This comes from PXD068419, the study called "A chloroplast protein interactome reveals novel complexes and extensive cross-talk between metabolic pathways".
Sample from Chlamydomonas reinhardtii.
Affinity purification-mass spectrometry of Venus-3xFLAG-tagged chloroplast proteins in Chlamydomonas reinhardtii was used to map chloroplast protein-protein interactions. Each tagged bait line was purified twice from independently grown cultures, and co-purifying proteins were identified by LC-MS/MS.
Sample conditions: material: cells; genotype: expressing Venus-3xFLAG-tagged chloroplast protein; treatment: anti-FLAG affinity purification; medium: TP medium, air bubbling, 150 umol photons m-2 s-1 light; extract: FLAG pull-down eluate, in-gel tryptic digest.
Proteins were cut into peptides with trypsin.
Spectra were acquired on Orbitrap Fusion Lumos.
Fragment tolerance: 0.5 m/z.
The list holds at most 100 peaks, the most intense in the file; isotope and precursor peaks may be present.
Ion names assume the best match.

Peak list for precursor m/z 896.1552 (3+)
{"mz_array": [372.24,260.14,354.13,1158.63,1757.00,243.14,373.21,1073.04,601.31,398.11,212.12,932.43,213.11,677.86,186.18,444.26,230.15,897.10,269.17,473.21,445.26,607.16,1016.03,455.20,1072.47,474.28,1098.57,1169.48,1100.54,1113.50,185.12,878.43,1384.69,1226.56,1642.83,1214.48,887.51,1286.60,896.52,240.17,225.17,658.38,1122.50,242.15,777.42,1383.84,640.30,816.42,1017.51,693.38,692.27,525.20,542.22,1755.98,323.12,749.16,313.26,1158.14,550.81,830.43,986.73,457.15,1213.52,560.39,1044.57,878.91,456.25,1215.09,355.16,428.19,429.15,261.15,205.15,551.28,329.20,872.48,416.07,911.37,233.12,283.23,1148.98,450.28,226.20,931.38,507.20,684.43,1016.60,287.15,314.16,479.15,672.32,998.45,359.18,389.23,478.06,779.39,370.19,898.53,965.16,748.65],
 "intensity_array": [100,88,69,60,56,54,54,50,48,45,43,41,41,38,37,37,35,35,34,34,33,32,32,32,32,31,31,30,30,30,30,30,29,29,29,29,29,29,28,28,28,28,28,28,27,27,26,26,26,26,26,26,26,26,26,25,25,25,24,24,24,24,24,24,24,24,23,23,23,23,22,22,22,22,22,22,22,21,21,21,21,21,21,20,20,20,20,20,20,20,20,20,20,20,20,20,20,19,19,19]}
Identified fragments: 260.14 y2 +LK; 373.21 y3 +L; 444.26 y4 +A; 1158.63 y10; 1755.98 y16; 878.43 y16^2+; 1286.60 y24^2+; 243.14 b3 +GGK; 372.24 b4 +E; 473.21 b5 +T; 601.31 b6 +K; 658.38 b7 +G; 830.43 b9 +TA; 931.38 b10 +T; 1016.03 b20^2+; 677.86 b20^3+; 1073.04 b21^2+ +L; 1122.50 b22^2+ +V; 748.65 b22^3+; 242.15 y2-H2O; 225.17 b3-H2O; 354.13 b4-H2O; 455.20 b5-H2O; 640.30 b7-H2O
Likeliest peptide: GGKETKGTATPGNEAEFRQALVALLK (0.99)
PTMs: none; Error: -0.4 ppm; Cleavages seen: 14 of 25; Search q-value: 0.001; Protein match: Nucleoplasmin-like domain-containing protein (CHLRE_12g551050v5, A0A2K3D658); Location: 300-325; Protein's organism: Chlamydomonas reinhardtii; Neutral mass: 2685.444 Da; Order taken from the database: T8-A9, P11-E16, F17-A20, L25-K26